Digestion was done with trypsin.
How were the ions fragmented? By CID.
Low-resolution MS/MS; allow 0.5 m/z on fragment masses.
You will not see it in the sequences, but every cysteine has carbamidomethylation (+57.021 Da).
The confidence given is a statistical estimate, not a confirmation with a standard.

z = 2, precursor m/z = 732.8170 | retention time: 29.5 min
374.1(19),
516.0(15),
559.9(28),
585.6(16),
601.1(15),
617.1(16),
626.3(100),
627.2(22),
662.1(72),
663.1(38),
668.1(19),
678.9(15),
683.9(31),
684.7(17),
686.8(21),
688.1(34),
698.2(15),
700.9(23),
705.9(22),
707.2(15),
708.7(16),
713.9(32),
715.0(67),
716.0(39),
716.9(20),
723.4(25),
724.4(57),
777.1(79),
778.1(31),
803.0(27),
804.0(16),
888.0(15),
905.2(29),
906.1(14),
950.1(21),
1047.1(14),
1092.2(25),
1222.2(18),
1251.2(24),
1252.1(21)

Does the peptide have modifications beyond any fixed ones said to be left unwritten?
Yes. To report: oxidation on M8.

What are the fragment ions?
662.1 (y6) | 777.1 (y7) | 905.2 (y8) | 1251.2 (y10) | 626.3 (y10^2) | 374.1 (b3) | 559.9 (b4) | 688.1 (b5) | 803.0 (b6) | 1047.1 (b8) | 617.1 (y10-18^2) | 724.4 (prec-17^2) | 663.1 (y6+i) | 778.1 (y7+i) | 804.0 (b6+i) | 906.1 (y8+i) | 1252.1 (y10+i)

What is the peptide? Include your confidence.
VNCWQDPM[Oxidation]SPSK (0.99)

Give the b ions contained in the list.
b3, b4, b5, b6 and b8.

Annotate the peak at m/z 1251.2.
m/z 1251.2 = y10; the last 10 residues (CWQDPMSPSK), charge 1+.

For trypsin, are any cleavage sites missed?
Missed cleavages: none.